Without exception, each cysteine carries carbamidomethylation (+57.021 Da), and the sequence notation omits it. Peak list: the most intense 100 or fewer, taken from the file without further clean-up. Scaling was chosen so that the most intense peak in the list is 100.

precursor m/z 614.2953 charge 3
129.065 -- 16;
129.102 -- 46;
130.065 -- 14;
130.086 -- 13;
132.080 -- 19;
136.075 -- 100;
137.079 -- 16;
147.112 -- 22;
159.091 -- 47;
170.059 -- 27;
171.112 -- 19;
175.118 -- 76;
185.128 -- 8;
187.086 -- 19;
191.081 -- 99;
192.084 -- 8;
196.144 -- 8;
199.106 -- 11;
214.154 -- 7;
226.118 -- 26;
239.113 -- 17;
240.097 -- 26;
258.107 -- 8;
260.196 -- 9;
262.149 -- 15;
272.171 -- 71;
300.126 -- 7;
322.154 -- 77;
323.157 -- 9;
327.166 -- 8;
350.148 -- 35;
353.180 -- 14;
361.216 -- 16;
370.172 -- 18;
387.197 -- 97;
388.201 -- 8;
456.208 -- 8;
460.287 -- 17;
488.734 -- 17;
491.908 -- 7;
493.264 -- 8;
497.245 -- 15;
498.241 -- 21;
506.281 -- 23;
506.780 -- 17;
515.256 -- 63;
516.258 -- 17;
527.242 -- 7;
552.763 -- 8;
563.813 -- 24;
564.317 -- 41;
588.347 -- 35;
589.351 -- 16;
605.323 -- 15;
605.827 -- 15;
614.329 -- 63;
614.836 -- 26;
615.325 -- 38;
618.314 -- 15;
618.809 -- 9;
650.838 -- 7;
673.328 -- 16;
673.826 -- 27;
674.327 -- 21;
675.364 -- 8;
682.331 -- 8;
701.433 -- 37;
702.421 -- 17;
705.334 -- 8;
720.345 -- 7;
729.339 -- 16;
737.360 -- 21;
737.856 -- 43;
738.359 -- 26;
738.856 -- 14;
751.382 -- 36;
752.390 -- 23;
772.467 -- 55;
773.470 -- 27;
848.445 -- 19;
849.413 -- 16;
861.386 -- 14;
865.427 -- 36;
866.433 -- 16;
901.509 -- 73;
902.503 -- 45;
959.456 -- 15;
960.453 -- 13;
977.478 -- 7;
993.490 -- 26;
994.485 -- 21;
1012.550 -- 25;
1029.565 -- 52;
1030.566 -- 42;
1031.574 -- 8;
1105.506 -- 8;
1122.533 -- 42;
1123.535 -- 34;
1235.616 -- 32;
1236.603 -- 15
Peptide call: YWQQIEQNHVQPDR
Estimated probability: 0.98
PTMs: none
Calculated mass: 1839.8652 Da
Precursor mass error: -0.6 ppm
Bond coverage: 10 of 13
Protein's organism: Mytilus edulis
Order not shown by the fragments: Y1-W2, H9-V10, P12-D13
Fragment ions:
- 136.075: imm(Y)
- 137.079: imm(Y) 13C
- 159.091: imm(W)
- 175.118: y_1
- 226.118: QP internal
- 240.097: EQ-18 internal
- 258.107: EQ internal
- 322.154: a_2
- 323.157: a_2 13C
- 350.148: b_2
- 370.172: y_3-17
- 387.197: y_3
- 388.201: y_3 13C
- 488.734: y_8-17^2+
- 497.245: y_8^2+
- 515.256: y_4
- 516.258: y_4 13C
- 552.763: y_9-18^2+
- 618.314: y_10^2+
- 673.328: y_11-18^2+
- 673.826: y_11-17^2+
- 674.327: y_11-17^2+ 13C
- 682.331: y_11^2+
- 737.360: y_12-18^2+
- 737.856: y_12-17^2+
- 738.359: y_12-17^2+ 13C
- 738.856: y_12-17^2+ 13C2
- 751.382: y_6
- 752.390: y_6 13C
- 865.427: y_7
- 866.433: y_7 13C
- 993.490: y_8
- 994.485: y_8 13C
- 1105.506: y_9-17
- 1122.533: y_9
- 1123.535: y_9 13C
- 1235.616: y_10

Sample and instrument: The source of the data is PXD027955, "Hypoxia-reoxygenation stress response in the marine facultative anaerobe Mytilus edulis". Biological source: Mytilus edulis. Protease: trypsin. Spectra from Q Exactive.